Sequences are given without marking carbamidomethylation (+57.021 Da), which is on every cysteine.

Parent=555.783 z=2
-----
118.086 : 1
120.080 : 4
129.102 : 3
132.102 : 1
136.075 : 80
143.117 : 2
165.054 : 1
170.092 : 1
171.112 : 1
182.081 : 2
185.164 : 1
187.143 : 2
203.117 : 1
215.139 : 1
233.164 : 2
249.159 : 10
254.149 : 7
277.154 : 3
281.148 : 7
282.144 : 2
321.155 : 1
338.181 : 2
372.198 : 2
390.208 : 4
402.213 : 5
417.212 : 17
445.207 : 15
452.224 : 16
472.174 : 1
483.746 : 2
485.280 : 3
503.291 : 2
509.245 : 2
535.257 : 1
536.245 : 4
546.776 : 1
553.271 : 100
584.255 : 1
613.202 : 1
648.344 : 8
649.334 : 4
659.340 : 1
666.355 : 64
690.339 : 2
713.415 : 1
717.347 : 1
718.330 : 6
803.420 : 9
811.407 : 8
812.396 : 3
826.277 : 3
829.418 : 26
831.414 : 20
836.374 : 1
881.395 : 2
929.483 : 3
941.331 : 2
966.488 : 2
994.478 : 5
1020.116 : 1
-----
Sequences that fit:
  (-17.03)-QGIYLTNRY (99%)
PTMs: cyclisation to pyroglutamate on the N-terminus
Backbone bonds with an ion: 6 of 8
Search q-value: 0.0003
Order not shown by the fragments: Q1-I3
Peak assignments: 136.075 [immonium Y] | 143.117 [internal-GI-CO] | 171.112 [internal-GI] | 182.081 [y1+] | 187.143 [internal-LT-CO] | 215.139 [internal-LT] | 249.159 [internal-IY-CO] | 254.149 [a3+] | 277.154 [internal-IY] | 282.144 [b3+] | 321.155 [y2-NH3+] | 338.181 [y2+] | 372.198 [internal-TNR] | 417.212 [a4+] | 445.207 [b4+] | 452.224 [y3+] | 485.280 [internal-LTNR] | 535.257 [y4-H2O+] | 536.245 [y4-NH3+] | 546.776 [precursor-H2O++] | 553.271 [y4+] | 648.344 [y5-H2O+] | 649.334 [y5-NH3+] | 659.340 [b6+] | 666.355 [y5+] | 811.407 [y6-H2O+] | 812.396 [y6-NH3+] | 829.418 [y6+] | 929.483 [b8+]

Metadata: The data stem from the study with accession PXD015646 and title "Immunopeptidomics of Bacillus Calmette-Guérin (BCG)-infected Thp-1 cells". Conditions of this sample: organism: Homo sapiens infected with Mycobacterium bovis BCG; strain: THP-1; material: macrophage-like cells (PMA-differentiated); treatment: infection with BCG-GFP; extract: HLA class I-bound peptides (W6/32 immunoprecipitation); fraction: pooled odd HPLC fractions. No protease digestion was performed before the peptides were measured. Instrument | Orbitrap Fusion Lumos.